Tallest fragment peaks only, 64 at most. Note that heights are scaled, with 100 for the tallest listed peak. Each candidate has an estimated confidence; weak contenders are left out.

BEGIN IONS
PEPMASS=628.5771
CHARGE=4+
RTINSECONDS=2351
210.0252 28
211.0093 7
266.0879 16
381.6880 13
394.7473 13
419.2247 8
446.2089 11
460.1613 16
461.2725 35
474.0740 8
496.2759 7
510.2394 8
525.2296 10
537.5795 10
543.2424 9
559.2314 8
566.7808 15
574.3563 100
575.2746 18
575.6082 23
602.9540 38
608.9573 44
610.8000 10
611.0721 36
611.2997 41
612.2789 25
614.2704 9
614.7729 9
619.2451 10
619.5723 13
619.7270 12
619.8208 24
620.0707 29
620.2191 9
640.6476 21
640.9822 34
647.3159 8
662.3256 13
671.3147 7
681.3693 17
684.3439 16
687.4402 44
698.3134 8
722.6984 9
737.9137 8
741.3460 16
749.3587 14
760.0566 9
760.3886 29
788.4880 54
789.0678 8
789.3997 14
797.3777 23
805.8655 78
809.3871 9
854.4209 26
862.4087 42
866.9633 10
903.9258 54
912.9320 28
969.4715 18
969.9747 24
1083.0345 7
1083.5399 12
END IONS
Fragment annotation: 461.2725 (y4), 574.3563 (y5 +I), 687.4402 (y6 +L), 788.4880 (y7 +T), 394.7473 (y7^2), 381.6880 (b6^2), 446.2089 (b7^2 +E), 510.2394 (b8^2 +Q), 566.7808 (b9^2 +L), 741.3460 (b12^2 +SFD), 805.8655 (b13^2 +E), 537.5795 (b13^3), 862.4087 (b14^2 +L), 575.2746 (b14^3), 912.9320 (b15^2 +T), 608.9573 (b15^3), 969.4715 (b16^2 +L), 684.3439 (b17^3 +I), 1083.0345 (b18^2 +N), 760.0566 (b19^3 +L), 789.0678 (b20^3 +S), 681.3693 (y12-18^2), 737.9137 (y13-18^2), 903.9258 (b15-18^2), 575.6082 (b14^3 isotope), 789.3997 (b20^3 isotope), 969.9747 (b16^2 isotope), 1083.5399 (b18^2 isotope)
Possible sequences: {"YHHQPVEQLSFDELTLINLSK": "high"}
Modifications: none
Calculated monoisotopic mass: 2510.2805 Da
Precursor error: -0.5 ppm
Share of listed intensity explained: 55%
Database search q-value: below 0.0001
Protein: Response regulator SaeR (saeR, Q99VR7)
Neutral mass: 2510.279 Da

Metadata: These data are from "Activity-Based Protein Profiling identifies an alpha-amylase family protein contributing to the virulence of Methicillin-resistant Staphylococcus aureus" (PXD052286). Sample organism: Staphylococcus aureus. Conditions of this sample: strain: USA300 JE2; material: cells; medium: tryptic soy agar with 100 mM MgCl2; time: 24 h growth; extract: streptavidin enrichment of probe-labelled proteins. Cleaved with trypsin. The fragmentation method was CID, and the measurements were made on LTQ Orbitrap.